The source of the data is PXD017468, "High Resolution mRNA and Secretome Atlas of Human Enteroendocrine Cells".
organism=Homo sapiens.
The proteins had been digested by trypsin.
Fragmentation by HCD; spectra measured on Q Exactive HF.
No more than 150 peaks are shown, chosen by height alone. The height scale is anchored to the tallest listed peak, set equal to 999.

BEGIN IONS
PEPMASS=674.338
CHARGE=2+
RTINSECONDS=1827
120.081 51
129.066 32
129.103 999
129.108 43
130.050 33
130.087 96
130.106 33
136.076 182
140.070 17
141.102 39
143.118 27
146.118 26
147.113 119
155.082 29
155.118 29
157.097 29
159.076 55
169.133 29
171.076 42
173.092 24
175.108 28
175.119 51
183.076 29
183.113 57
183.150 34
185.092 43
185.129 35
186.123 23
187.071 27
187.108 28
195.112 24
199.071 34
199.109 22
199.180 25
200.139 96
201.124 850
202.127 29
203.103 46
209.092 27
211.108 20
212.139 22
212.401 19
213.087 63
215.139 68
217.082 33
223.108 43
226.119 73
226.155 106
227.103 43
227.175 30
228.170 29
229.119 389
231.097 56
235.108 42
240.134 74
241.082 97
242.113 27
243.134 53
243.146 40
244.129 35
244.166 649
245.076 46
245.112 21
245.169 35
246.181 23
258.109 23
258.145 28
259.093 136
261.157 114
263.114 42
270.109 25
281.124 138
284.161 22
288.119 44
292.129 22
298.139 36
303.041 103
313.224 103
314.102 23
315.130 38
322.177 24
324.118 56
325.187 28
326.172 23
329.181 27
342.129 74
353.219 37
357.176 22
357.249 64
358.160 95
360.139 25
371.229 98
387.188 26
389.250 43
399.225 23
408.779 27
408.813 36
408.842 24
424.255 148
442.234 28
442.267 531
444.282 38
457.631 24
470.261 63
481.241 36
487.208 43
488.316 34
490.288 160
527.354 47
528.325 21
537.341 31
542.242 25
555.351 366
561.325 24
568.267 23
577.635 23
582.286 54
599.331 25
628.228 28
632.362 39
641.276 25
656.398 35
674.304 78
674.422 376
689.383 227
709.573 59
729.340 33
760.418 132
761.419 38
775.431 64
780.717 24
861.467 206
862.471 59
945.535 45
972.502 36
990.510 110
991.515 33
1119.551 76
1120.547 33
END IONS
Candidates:
1) DLEETAGSTSIPK 99%
Mods: none
Formula: C56H94N14O24
Monoisotopic mass: 1346.6565 Da
Intensity explained: 44%
Bonds covered: 10 of 12
Protein: Nucleolar protein 56 (NOP56, O00567)
Protein's organism: Homo sapiens
Neutral mass: 1346.661 Da
Order taken from the database: D1-L2, S8-T9
Labelled peaks: 129.10 [y1-H2O], 201.12 [a2], 244.17 [y2], 229.12 [b2], 689.38 [y7], 861.47 [y9], 760.42 [y8], 147.11 [y1], 990.51 [y10], 226.16 [y2-H2O], 130.09 [y1-NH3], 358.16 [b3], 1119.55 [y11], 342.13 [int. EET-H2O], 357.25 [y3], 862.47 [y9 13C], 487.21 [b4], 632.36 [y6], 444.28 [y4], 761.42 [y8 13C], 972.50 [y10-H2O], 245.17 [y2 13C], 991.52 [y10 13C], 1120.55 [y11 13C], 202.13 [a2 13C], 641.28 [b6-H2O], 360.14 [int. EET], 399.23 [int. TSIP], 211.11 [b2-H2O]